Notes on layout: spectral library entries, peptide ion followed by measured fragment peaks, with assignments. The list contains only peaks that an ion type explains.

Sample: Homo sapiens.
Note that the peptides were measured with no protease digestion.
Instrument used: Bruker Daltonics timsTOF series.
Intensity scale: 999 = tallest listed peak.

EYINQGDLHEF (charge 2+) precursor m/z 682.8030
265.113=216 <a2>
293.106=119 <b2>
388.183=80 <b3-18>
406.194=117 <b3>
432.185=195 <y3>
520.233=88 <b4>
545.259=69 <y4>
717.314=749 <y6>
827.368=43 <y7-18>
828.352=280 <y7-17>
845.372=185 <y7>
916.429=55 <b8-17>
942.399=217 <y8-17>
959.421=999 <y8>
1055.474=47 <y9-17>
1072.506=399 <y9>
Certainty: firm

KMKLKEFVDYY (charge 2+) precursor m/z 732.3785
345.139=18 <y2>
560.312=64 <b9^2>
629.416=49 <b5>
758.454=19 <b6>
835.356=13 <y6>
905.523=38 <b7>
963.450=23 <y7>
1004.598=73 <b8>
1076.535=19 <y8>
1102.594=46 <b9-17>
1119.604=103 <b9>
1254.680=47 <a10>
1282.703=252 <b10>
1335.632=21 <y10>
1336.656=29 <y10 M+1>
1463.750=999 <parent>
Certainty: firm

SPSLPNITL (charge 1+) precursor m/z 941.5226
212.105=22 <internal PN>
325.183=150 <internal LPN>
357.217=24 <a4>
367.191=113 <b4-18>
385.201=55 <b4>
412.211=23 <internal SLPN>
426.227=182 <internal PNIT>
460.275=22 <y4>
539.316=33 <y5-18>
540.300=95 <y5-17>
557.327=999 <y5>
579.279=43 <b6-17>
596.299=121 <b6>
622.353=62 <internal PSLPNI>
670.412=124 <y6>
681.391=95 <a7>
691.376=67 <b7-18>
692.365=124 <b7-17>
709.382=320 <b7>
782.426=26 <a8>
792.412=115 <b8-18>
793.427=27 <b8-18 M+1>
810.427=78 <b8>
854.498=26 <y8>
923.522=33 <parent-18>
Certainty: firm